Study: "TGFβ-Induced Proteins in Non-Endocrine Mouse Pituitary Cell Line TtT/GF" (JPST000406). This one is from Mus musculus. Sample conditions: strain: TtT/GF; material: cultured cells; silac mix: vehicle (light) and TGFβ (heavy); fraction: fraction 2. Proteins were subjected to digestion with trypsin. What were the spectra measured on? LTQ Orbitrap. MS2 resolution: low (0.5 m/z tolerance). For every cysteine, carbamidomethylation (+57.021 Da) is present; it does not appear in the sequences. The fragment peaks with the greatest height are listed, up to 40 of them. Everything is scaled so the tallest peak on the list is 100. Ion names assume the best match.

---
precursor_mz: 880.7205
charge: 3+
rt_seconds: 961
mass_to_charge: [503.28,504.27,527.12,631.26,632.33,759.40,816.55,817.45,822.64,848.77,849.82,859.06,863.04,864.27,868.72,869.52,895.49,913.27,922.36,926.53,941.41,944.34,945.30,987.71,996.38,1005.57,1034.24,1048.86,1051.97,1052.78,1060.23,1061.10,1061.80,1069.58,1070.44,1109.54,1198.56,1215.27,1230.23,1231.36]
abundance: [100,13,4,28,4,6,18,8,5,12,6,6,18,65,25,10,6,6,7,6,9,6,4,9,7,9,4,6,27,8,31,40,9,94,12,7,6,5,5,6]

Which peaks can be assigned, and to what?
m/z 503.28: y4
m/z 631.26: y5
m/z 759.40: y6
m/z 816.55: y7
m/z 944.34: y8
m/z 1198.56: y21++
m/z 848.77: b15++
m/z 941.41: b17++
m/z 1005.57: b18++
m/z 1069.58: b19++
m/z 996.38: b18-H2O++
m/z 504.27: y4 M+1
m/z 632.33: y5 M+1
m/z 817.45: y7 M+1
m/z 945.30: y8 M+1

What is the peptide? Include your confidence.
EDGNEEDK(+6)ENQGDETQGQQPPQR(+6) (confidence 0.99)

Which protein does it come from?
Y-box-binding protein 1 (Ybx1, P62960), residues 255 to 277.